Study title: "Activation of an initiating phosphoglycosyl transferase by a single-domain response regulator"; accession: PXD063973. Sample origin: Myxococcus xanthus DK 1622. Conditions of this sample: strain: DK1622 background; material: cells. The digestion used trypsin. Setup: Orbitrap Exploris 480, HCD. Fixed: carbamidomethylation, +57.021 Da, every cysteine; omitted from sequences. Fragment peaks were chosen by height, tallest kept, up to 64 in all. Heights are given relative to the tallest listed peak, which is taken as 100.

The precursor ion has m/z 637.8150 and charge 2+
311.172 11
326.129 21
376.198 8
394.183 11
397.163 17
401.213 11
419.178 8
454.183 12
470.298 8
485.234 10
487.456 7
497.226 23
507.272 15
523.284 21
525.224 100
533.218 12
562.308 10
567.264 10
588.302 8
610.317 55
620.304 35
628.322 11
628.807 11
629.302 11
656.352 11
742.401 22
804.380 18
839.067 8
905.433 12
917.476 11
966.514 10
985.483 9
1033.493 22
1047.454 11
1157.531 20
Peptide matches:
1) VKEAQSVNEGDV (strong, 85%)
Modifications: none | Theoretical neutral mass: 1273.6150 Da | Share of listed intensity explained: 17% | Bonds covered: 5 of 11 | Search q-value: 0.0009 | Observed mass: 1273.615 Da | Cleavage: one end was not made by the enzyme | Order taken from the database: V1-K2, E3-V7, G10-D11
Fragment ions: y4 (419.178) | y5 +N (533.218) | y10 (1047.454) | b7 (742.401) | b9 +NE (985.483) | b11 +GD (1157.531) | prec-H2O++ (628.807) | prec-NH3++ (629.302)